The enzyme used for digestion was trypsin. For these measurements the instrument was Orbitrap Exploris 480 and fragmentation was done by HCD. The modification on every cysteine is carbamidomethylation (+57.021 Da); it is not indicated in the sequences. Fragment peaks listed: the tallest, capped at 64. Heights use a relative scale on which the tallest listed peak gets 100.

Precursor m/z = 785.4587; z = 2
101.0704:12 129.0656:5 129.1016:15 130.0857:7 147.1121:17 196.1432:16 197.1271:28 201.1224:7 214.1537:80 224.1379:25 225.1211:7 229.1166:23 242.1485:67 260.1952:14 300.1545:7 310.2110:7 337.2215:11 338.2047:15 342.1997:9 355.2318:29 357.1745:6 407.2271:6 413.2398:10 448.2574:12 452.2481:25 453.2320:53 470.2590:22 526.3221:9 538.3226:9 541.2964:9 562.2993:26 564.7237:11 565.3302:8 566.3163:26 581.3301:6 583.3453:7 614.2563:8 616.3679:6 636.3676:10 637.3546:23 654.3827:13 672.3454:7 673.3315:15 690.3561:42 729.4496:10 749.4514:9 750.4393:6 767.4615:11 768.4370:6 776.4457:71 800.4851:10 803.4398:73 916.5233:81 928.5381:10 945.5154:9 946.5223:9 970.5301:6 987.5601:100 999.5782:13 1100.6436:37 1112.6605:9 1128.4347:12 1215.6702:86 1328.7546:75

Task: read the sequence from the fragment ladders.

With m/z 785.4587 and charge 2+, the precursor has a neutral mass of 1568.903 Da.

y series, C-terminal residue first, counted from water plus a proton (19.018):
y1 147.1121: +128.0943 = K
y2 260.1952: +113.0831 = L/I
y4 448.2574: +188.0622 = a mass that would fit G + M, or S + T
y5 562.2993: +114.0419 = N
y6 690.3561: +128.0568 = Q
y7 803.4398: +113.0837 = L/I
y8 916.5233: +113.0835 = L/I
y9 987.5601: +71.0368 = A
y10 1100.6436: +113.0835 = L/I
y11 1215.6702: +115.0266 = D
y12 1328.7546: +113.0844 = L/I
From the final y ion to the full peptide (MH+): 241.16 = a mass that would fit L/I + Q

With a proton (1.007) as the starting point, the b ladder from the N-terminus reads:
b2 242.1485: +241.1412 = a mass that would fit L/I + Q
b3 355.2318: +113.0833 = L/I
b4 470.2590: +115.0272 = D
b5 583.3453: +113.0863 = L/I
b6 654.3827: +71.0374 = A
b7 767.4615: +113.0788 = L/I

Partial sequence: (241.1412 Da)LDLALLQN(188.0622 Da)LK. L is written for L/I.

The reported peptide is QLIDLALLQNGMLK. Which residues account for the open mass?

The gap of 241.1412 is QL, calculated 241.143.
The gap of 188.0622 is GM, calculated 188.062.
The whole peptide comes to 1568.896 Da, against 1568.903 measured.

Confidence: 99%
Explained peaks: a(1) 101.0704 | y(1)-H2O 129.1016 | y(1)-NH3 130.0857 | y(1) 147.1121 | internal-ID-CO 201.1224 | a(2) 214.1537 | b(2)-H2O 224.1379 | b(2)-NH3 225.1211 | internal-ID 229.1166 | b(2) 242.1485 | y(2) 260.1952 | internal-DLA 300.1545 | b(3)-H2O 337.2215 | b(3)-NH3 338.2047 | internal-LID 342.1997 | b(3) 355.2318 | internal-IDLA 413.2398 | y(4) 448.2574 | b(4)-H2O 452.2481 | b(4)-NH3 453.2320 | b(4) 470.2590 | y(5) 562.2993 | b(5)-H2O 565.3302 | b(5)-NH3 566.3163 | b(5) 583.3453 | b(6)-H2O 636.3676 | b(6)-NH3 637.3546 | b(6) 654.3827 | y(6)-NH3 673.3315 | y(6) 690.3561 | b(7)-H2O 749.4514 | b(7)-NH3 750.4393 | b(7) 767.4615 | precursor-H2O++ 776.4457 | y(7) 803.4398 | y(8) 916.5233 | y(9)-NH3 970.5301 | y(9) 987.5601 | y(10) 1100.6436 | y(11) 1215.6702 | y(12) 1328.7546